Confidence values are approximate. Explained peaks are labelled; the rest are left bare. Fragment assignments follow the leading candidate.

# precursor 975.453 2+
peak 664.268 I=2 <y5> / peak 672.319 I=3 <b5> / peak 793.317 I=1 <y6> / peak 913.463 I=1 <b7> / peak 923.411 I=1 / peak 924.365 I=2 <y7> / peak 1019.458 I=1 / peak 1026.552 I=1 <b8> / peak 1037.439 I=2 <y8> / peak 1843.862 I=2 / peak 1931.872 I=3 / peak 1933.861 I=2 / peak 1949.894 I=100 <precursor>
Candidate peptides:
1. (+57.02)-KLEEDQIIMEDQNC(+57.02)K: 15%
2. K(+57.02)LEEDQIIMEDQNC(+57.02)K: 5%
3. KLE(+57.02)EDQIIMEDQNC(+57.02)K: 5%
4. KLEE(+57.02)DQIIMEDQNC(+57.02)K: 5%
Positional isomers that this scan does not fully resolve.

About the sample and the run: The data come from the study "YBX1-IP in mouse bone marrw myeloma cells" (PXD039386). Derived from Mus musculus. Cell lysis, YBX1 immunoprecipitation, SDS-PAGE, in-gel reduction (DTT), alkylation (iodoacetamide) and trypsin digestion, peptide extraction with acetonitrile/formic acid; LC-MS/MS on Q Exactive HF. Sample conditions: material: bone marrow myeloma cells; treatment: immunoprecipitation with anti-YBX1 antibody; extract: YBX1 immunoprecipitate, in-gel trypsin digest. The proteins underwent trypsin digestion. The instrument in this experiment was Q Exactive HF; ions were fragmented by CID.